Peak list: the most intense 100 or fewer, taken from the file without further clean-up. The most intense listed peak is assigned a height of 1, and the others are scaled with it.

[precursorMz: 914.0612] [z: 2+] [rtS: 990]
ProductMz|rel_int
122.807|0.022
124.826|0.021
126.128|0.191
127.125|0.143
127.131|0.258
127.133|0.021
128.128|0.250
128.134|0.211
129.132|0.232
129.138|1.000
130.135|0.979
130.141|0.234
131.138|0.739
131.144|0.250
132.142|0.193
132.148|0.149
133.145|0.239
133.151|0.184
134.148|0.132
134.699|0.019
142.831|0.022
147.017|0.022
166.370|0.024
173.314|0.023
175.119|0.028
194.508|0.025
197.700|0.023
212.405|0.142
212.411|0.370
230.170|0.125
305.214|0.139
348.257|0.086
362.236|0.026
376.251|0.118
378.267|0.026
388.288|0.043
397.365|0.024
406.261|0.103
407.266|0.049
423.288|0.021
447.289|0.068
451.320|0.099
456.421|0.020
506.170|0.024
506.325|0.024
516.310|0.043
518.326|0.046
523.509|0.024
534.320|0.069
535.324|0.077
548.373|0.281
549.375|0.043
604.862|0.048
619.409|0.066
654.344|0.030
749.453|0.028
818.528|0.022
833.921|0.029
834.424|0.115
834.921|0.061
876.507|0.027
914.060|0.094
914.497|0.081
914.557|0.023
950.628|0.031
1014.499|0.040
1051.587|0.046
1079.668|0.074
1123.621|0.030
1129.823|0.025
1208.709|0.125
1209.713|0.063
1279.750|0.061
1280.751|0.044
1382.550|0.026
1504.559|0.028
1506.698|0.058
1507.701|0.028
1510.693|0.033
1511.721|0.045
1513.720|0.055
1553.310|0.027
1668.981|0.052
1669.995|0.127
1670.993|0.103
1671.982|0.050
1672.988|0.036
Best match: (+304.21)-AAAK(+304.21)EEAPK(+304.21) - 99%
Neutral mass: 1826.108 Da
Stretches of unproven order: none
Peak annotations:
reporter: 126.128
reporter: 127.125
reporter: 127.131
reporter: 127.133
reporter: 128.128
reporter: 128.134
reporter: 129.132
reporter: 129.138
reporter: 130.135
reporter: 130.141
reporter: 131.138
reporter: 131.144
reporter: 132.142
reporter: 132.148
reporter: 133.145
reporter: 133.151
reporter: 134.148
whole tag: 305.214
a1: 348.257
b1: 376.251
b2: 447.289
y1: 451.320
b3: 518.326
y2: 548.373
y2 M+1: 549.375
b6 2+: 604.862
y3: 619.409
precursor 2+: 914.060
precursor 2+ M+1: 914.557
b4: 950.628
b5: 1079.668
b6: 1208.709
b6 M+1: 1209.713
b7: 1279.750
b7 M+1: 1280.751

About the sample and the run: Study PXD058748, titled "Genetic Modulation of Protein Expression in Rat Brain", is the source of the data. The biological source of the sample is Rattus norvegicus. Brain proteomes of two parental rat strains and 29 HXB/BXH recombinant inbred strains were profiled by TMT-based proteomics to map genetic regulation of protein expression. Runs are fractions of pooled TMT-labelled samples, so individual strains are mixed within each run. Sample conditions: material: whole brain. Proteins were proteolysed with trypsin. Setup: Orbitrap Fusion, HCD.